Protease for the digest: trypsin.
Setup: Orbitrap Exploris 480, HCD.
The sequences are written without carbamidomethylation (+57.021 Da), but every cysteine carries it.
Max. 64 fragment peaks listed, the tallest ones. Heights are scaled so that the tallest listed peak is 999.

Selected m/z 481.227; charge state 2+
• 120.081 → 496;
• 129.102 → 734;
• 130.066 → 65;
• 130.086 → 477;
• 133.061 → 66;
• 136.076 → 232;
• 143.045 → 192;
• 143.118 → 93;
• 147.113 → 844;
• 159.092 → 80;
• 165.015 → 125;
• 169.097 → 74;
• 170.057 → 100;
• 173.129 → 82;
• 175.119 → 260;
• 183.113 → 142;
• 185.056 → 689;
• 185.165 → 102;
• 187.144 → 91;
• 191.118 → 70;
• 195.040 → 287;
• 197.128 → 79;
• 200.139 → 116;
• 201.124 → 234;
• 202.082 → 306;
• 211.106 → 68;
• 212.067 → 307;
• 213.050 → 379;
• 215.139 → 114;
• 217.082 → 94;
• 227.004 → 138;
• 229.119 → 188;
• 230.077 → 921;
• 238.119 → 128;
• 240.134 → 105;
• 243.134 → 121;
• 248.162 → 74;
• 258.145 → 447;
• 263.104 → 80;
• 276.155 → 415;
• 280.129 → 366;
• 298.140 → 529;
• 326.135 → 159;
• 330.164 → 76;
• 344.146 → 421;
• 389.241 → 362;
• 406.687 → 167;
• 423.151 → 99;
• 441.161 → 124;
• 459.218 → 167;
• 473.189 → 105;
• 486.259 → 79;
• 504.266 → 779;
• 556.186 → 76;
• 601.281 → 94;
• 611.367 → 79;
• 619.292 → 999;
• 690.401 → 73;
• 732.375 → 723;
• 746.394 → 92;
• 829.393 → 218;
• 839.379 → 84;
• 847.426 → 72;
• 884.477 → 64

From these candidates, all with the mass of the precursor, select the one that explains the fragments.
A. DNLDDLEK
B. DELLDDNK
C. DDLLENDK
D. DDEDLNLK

A = DNLDDLEK.

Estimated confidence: 0.99
Labelled peaks:
129.102 y1-H2O+
130.086 y1-NH3+
147.113 y1+
201.124 int LD-CO
202.082 a2+
212.067 b2-H2O+
213.050 b2-NH3+
215.139 int LE-CO
229.119 int LD
230.077 b2+
243.134 int LE
258.145 y2-H2O+
276.155 y2+
326.135 b3-NH3+
344.146 int LDD
389.241 y3+
441.161 b4-NH3+
473.189 int DDLE
486.259 y4-H2O+
504.266 y4+
556.186 b5-NH3+
601.281 y5-H2O+
619.292 y5+
732.375 y6+
829.393 y7-NH3+